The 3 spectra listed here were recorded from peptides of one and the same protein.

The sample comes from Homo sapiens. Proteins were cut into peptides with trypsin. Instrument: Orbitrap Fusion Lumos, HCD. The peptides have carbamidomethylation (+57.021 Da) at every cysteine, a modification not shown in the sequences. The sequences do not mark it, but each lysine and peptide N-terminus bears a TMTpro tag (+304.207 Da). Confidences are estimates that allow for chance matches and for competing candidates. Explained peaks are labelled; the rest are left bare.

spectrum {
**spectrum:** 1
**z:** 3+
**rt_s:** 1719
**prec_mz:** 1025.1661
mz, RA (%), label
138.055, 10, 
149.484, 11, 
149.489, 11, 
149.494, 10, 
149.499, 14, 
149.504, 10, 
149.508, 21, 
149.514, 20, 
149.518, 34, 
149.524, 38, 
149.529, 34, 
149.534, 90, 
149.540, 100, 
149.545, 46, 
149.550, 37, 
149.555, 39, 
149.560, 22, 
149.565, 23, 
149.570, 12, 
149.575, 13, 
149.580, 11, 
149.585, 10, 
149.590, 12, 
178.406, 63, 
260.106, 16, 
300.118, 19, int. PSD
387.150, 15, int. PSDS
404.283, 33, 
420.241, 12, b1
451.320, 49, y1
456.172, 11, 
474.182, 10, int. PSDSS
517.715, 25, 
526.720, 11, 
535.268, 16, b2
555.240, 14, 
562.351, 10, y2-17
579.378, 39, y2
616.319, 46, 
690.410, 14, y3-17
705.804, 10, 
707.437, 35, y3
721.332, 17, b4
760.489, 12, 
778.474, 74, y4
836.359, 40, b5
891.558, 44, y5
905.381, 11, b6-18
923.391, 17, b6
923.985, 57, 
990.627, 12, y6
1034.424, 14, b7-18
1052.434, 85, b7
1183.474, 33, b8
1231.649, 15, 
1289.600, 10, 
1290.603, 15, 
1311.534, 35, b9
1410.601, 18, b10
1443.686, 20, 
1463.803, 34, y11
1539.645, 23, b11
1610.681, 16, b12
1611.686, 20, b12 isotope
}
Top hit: DDGEDSEMQVEAPSDSSVIAQQK
Confidence: 99%

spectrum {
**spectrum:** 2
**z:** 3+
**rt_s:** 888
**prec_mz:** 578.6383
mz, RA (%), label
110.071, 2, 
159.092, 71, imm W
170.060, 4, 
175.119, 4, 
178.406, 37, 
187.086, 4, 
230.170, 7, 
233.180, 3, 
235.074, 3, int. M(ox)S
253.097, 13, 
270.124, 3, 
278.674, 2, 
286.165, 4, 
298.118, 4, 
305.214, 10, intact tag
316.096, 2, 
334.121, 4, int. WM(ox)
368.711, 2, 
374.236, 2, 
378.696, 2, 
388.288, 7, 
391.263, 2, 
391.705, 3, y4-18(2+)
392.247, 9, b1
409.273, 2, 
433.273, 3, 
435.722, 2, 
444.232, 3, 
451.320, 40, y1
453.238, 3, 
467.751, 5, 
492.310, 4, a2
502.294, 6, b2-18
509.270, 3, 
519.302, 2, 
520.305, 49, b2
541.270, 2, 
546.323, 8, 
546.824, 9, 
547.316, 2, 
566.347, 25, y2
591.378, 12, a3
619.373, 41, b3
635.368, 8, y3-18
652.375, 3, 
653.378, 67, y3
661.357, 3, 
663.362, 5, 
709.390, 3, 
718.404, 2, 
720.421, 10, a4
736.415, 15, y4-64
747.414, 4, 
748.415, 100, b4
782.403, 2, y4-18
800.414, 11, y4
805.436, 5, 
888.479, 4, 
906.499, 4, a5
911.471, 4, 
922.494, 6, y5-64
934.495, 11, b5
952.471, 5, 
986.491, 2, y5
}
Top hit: SQVEWM(ox)SDK
Confidence: 99%

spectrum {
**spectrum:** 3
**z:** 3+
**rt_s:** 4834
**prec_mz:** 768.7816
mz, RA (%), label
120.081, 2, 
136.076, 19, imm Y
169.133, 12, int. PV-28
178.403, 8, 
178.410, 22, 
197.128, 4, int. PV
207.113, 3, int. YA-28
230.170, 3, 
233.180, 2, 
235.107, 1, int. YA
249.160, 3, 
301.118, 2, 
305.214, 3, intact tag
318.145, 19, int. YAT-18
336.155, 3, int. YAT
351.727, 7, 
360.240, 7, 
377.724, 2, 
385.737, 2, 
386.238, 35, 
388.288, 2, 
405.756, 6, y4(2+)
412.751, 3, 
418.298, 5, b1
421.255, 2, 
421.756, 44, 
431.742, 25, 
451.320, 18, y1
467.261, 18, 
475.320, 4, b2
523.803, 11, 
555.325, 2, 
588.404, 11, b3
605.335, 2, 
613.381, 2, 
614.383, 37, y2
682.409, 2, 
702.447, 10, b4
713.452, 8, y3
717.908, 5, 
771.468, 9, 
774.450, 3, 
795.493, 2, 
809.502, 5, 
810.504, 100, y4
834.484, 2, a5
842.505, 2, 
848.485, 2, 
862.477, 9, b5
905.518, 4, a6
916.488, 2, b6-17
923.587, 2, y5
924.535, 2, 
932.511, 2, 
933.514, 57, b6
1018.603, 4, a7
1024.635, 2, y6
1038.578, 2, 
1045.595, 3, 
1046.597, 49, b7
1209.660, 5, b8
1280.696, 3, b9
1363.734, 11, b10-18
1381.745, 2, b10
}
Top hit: LGLNCAIYATIPVYK
Confidence: 99%

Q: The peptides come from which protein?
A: Cleavage and polyadenylation specificity factor subunit 2 (CPSF2, Q9P2I0).

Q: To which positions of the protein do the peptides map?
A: LGLNCAIYATIPVYK (78-92), SQVEWMSDK (282-290), DDGEDSEMQVEAPSDSSVIAQQK (655-677).

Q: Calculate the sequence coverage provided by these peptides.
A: The peptides include 47 of the 782 residues of the protein (6%).